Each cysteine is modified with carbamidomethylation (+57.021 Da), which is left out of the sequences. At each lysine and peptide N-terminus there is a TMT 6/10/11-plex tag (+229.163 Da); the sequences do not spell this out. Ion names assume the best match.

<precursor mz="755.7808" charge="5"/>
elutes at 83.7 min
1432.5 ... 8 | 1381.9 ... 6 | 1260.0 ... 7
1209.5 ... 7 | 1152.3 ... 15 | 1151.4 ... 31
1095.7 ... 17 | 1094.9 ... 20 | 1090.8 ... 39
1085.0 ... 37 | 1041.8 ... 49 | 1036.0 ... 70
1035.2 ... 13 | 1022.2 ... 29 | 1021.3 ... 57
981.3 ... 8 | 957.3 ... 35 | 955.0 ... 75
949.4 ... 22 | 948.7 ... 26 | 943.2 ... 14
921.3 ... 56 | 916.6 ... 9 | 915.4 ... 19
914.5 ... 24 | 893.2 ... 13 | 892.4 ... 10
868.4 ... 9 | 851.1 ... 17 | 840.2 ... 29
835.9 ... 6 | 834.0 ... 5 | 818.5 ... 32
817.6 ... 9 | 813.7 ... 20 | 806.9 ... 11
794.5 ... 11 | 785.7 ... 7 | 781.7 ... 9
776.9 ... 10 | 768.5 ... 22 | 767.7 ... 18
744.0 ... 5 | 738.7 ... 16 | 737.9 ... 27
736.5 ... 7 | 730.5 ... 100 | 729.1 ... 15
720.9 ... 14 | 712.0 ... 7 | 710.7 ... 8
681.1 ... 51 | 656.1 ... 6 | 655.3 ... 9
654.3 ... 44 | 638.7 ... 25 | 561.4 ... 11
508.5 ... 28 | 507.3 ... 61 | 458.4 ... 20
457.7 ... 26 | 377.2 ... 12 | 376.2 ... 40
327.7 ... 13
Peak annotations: y3++ 327.7 | y1 376.2 | y1 isotope 377.2 | y5++ 457.7 | y2 507.3 | y3 654.3 | y3 isotope 655.3 | y10++ 737.9 | y11++ 794.5 | y4 817.6 | b13++ 835.9 | b14++ 892.4 | y5 914.5 | b15++ 957.3 | b16++ 1021.3 | b17++ 1094.9 | b18++ 1151.4
First choice: ASFEEASNQLINHIEQFLDTNETPYFMK, fairly high
PTMs: only the fixed ones; Theoretical neutral mass: 3773.8653 Da; Error: +0.6 ppm; Matched intensity: 29%; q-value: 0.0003; Residues whose order the peaks leave open: A1-H13, D19-T23

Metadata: organism=Homo sapiens. Sample conditions: material: cell line lysate. Enzyme: trypsin. Instrument: Orbitrap Fusion, CID. MS2 resolution: low (0.5 m/z tolerance).